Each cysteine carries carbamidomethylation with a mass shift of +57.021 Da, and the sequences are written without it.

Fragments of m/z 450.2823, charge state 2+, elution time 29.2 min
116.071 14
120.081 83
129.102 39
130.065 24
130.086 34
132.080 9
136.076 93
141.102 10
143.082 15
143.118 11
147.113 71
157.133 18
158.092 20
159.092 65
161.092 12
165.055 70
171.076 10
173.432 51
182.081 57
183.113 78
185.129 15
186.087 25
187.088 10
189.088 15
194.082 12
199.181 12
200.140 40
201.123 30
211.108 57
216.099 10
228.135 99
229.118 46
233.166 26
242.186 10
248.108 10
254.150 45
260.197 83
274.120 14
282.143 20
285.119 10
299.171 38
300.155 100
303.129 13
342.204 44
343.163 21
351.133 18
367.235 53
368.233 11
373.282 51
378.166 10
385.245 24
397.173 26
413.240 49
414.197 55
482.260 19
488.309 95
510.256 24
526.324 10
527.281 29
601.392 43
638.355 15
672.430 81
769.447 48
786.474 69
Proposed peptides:
- LNAIDLLK, probability 70%
- LNAIDILK, probability 30%
These differ only by I and L, which have the same mass.
Peak assignments, assuming the first: 300.155 int AID; 228.135 b2; 488.309 y4; 260.197 y2; 672.430 y6; 147.113 y1; 786.474 y7; 211.108 b2-NH3; 414.197 int NAID; 373.282 y3; 413.240 int AIDL; 769.447 y7-NH3; 342.204 int IDL; 601.392 y5; 200.140 a2; 129.102 y1-H2O; 299.171 b3; 130.086 y1-NH3; 527.281 b5; 510.256 b5-NH3; 282.143 b3-NH3; 242.186 y2-H2O

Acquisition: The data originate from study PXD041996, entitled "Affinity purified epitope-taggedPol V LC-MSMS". Taxonomy: Arabidopsis thaliana. Proteolysis: trypsin. Mass spectrometer Q Exactive, fragmentation HCD.